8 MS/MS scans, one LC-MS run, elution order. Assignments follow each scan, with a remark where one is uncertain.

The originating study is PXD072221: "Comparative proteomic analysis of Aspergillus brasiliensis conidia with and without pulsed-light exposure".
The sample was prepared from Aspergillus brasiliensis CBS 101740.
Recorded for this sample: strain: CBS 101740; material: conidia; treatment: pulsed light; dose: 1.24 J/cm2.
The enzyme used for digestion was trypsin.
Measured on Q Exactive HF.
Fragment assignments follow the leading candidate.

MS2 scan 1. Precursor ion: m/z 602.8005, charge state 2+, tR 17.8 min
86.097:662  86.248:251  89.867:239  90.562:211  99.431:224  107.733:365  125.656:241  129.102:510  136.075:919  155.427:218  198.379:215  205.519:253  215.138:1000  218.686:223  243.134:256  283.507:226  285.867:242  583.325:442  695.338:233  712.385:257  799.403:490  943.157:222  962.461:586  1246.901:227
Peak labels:
86.097 → immonium L/I
136.075 → immonium Y
215.138 → a2
243.134 → b2
583.325 → y5
695.338 → y6-NH3
712.385 → y6
799.403 → y7
962.461 → y8
Likeliest peptide: EIYSEGTHIR 0.90
Modifications: none; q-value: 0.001

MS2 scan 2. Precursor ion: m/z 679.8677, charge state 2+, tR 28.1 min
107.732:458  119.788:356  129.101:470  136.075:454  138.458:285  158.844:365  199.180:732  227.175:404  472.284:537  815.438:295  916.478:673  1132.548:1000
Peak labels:
199.180 → a2
227.175 → b2
472.284 → y4
815.438 → y7
916.478 → y8
1132.548 → y10
Likeliest peptide: ILSETTQNPSIR 0.90
Modifications: none; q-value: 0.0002

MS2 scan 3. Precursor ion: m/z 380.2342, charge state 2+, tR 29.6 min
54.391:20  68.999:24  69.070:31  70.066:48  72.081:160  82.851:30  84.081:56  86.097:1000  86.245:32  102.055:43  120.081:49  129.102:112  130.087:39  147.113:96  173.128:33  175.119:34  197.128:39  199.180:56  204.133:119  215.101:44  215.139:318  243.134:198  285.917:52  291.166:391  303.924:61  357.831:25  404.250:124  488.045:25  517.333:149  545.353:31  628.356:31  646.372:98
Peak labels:
84.081 → immonium K-NH3
86.097 → immonium L/I
102.055 → immonium E
129.102 → y1-H2O
130.087 → y1-NH3
147.113 → y1
204.133 → y2
215.139 → a2
243.134 → b2
291.166 → y3
404.250 → y4
517.333 → y5
646.372 → y6
Likeliest peptide: IELISGK 0.99
Modifications: none; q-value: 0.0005

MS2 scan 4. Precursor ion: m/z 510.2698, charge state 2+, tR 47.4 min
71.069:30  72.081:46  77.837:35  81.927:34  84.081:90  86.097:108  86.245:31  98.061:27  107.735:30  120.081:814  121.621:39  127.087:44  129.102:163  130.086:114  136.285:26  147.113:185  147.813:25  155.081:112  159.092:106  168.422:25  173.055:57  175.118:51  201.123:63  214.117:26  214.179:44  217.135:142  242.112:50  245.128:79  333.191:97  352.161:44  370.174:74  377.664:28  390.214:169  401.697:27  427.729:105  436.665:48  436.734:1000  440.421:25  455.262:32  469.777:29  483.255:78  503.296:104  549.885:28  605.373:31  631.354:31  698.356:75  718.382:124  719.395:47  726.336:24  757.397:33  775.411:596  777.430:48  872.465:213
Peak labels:
84.081 → immonium K-NH3
86.097 → immonium L/I
120.081 → immonium F
127.087 → int(PG-CO)
129.102 → y1-H2O
130.086 → y1-NH3
147.113 → y1
155.081 → int(PG)
159.092 → immonium W
217.135 → a2
242.112 → int(PGS)
245.128 → b2
333.191 → y2
370.174 → int(PGSQ)
390.214 → y3
427.729 → y8-H2O++
436.734 → y8++
483.255 → int(PGSQL)
503.296 → y4
631.354 → y5
718.382 → y6
757.397 → y7-H2O
775.411 → y7
872.465 → y8
Likeliest peptide: FPGSQLGWK 0.99
Modifications: none; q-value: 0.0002

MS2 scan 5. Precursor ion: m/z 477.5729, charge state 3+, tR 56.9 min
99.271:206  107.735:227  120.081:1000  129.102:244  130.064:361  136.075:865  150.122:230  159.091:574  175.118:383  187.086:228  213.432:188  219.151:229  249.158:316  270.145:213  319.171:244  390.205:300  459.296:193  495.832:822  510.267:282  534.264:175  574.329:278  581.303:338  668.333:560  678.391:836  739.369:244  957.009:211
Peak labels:
120.081 → immonium F
159.091 → immonium W
175.118 → y1
219.151 → a2
510.267 → y4
581.303 → y5
668.333 → y6
739.369 → y7
Likeliest peptide: FVSTAWASASTFR 0.90
Modifications: none; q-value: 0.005

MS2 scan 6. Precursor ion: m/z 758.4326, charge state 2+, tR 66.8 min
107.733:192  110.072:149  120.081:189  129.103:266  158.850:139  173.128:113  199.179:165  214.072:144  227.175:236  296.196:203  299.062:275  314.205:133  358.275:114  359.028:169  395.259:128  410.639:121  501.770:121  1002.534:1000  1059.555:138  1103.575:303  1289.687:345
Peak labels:
120.081 → immonium F
199.179 → a2
227.175 → b2
296.196 → b3-H2O
314.205 → b3
395.259 → b4-H2O
501.770 → y9++
1002.534 → y9
1103.575 → y10
1289.687 → y12
Likeliest peptide: ILSVTPEGNALVFR 0.90
Modifications: none; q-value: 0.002

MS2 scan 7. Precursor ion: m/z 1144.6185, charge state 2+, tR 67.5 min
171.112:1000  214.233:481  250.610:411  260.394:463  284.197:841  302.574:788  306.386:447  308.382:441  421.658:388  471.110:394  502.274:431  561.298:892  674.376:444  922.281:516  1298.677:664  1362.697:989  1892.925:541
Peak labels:
171.112 → b2
284.197 → b3
561.298 → y6
674.376 → y7
1362.697 → y14
Likeliest peptide: VALITGGGSGIGLM(ox)ATQALATNGAK 0.60

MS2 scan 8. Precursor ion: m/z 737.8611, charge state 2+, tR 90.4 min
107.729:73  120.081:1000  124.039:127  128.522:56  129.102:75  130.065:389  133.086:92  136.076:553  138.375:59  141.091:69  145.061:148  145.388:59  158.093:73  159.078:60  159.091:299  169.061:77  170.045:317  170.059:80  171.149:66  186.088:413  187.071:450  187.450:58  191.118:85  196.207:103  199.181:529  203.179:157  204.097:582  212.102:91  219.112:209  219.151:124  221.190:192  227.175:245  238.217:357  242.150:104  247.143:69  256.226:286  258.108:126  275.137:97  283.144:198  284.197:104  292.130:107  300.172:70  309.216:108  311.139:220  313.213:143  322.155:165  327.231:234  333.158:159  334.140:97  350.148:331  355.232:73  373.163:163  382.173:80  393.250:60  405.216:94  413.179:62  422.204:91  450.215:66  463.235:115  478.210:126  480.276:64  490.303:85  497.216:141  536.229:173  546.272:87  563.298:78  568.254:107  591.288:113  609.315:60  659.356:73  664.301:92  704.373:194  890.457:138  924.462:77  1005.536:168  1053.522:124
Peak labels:
120.081 → immonium F
136.076 → immonium Y
159.091 → immonium W
186.088 → y2-H2O
187.071 → y2-NH3
199.181 → a2
204.097 → y2
227.175 → b2
242.150 → int(LGA)
258.108 → y3-NH3
275.137 → y3
284.197 → b3
292.130 → int(GAY)
333.158 → int(FAN)
355.232 → b4
382.173 → int(YFA)
405.216 → int(LGAY)
422.204 → y4
478.210 → int(GAYW)
497.216 → int(WYF)
536.229 → int(YWW)
568.254 → int(WYFA)
704.373 → b6
890.457 → b7
1053.522 → b8
Likeliest peptide: LLGAYWWYFANA 0.99
Modifications: none; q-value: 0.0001